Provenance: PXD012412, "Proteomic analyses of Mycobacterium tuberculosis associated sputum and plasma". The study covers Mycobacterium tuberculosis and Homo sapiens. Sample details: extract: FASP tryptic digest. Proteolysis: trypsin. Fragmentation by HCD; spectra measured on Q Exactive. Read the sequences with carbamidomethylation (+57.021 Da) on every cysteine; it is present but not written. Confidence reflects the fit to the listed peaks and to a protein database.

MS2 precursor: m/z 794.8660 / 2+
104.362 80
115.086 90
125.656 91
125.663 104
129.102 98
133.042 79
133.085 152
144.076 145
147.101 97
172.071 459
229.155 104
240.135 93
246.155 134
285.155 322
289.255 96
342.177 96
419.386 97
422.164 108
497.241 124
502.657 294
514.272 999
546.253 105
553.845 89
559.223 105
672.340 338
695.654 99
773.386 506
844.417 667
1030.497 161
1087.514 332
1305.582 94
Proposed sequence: [+43.0058]-QLGCGWATSAPGNAR
Est. probability: 0.90
Modified residues: carbamylation on the N-terminus
Molecular formula: C65H101N23O22S
Monoisotopic mass: 1587.7212 Da
Precursor mass error: -2.4 ppm
Share of listed intensity explained: 70%
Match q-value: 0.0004
Precursor neutral mass: 1587.717 Da
Order not fixed by the main ion series: S9-A10, P11-N13, A14-R15
Ions assigned: 514.272: y5, 844.417: y9, 773.386: y8, 172.071: b1, 672.340: y7, 1087.514: y11, 285.155: b2, 1030.497: y10, 144.076: a1, 246.155: y2, 497.241: y5-NH3, 559.223: b5, 342.177: b3, 133.042: imm. C(cam)